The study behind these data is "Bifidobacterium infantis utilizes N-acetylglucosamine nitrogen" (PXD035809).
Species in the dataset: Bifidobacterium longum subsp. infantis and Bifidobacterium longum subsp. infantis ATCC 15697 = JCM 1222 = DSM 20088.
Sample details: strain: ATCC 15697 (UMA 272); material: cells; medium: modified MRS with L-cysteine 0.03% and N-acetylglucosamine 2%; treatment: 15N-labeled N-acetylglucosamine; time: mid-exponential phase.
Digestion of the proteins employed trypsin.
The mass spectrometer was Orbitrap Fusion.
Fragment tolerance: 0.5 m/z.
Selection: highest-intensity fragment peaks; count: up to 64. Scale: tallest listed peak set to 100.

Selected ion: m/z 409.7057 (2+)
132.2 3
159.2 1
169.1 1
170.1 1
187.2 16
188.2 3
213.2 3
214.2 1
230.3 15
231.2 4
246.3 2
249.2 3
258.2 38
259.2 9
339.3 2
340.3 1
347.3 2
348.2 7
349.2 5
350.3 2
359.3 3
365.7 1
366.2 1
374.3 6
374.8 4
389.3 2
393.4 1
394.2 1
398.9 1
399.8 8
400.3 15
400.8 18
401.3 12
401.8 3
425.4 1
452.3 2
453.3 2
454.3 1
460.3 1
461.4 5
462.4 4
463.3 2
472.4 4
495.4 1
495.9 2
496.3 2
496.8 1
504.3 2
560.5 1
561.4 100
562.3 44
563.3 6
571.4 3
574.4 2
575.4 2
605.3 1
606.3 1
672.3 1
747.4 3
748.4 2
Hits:
1. AWGDIEK [90%]
Mods: none | Chemical formula: C37H55N9O12 | Calculated mass: 817.3970 Da | Error: -0.2 ppm | Intensity explained: 57% | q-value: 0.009 | Stretches of unproven order: G3-D4, I5-K7
Fragment annotation:
ion	m/z
a2	230.3
b2	258.2
y6^2+	374.3
y3	389.3
prec-H2O^2+	400.8
y5	561.4
y5 M+1	562.3
y6	747.4